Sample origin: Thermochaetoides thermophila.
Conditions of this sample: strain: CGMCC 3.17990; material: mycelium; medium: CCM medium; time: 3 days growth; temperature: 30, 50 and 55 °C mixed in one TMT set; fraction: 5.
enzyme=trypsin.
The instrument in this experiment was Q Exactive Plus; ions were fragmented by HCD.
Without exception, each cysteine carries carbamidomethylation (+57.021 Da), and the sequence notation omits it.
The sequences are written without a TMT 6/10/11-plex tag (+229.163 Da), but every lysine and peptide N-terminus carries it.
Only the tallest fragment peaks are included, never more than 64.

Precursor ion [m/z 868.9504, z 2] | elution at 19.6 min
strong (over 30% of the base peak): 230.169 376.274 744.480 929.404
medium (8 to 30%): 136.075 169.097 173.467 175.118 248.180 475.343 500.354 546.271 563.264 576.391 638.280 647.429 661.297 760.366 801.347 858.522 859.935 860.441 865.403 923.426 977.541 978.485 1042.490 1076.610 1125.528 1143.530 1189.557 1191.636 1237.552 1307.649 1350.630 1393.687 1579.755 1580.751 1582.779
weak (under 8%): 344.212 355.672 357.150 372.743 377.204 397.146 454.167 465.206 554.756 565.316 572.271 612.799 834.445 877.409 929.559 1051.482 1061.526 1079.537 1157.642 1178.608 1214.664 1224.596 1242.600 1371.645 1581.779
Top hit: NSDDVYQGEIIVR (near certain)
Calculated mass: 1735.8944 Da
Matched intensity: 28%
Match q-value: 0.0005
Residues whose order the peaks leave open: S2-D3, G8-E9, I11-V12
Matched peaks: 136.075 (imm. Y), 175.118 (y1), 230.169 (intact tag), 344.212 (b1), 500.354 (y4), 546.271 (b3), 661.297 (b4), 760.366 (b5), 860.441 (prec-NH3²⁺), 923.426 (b6), 977.541 (y8), 1051.482 (b7), 1076.610 (y9), 1191.636 (y10), 1237.552 (b9), 1350.630 (b10), 1393.687 (y12)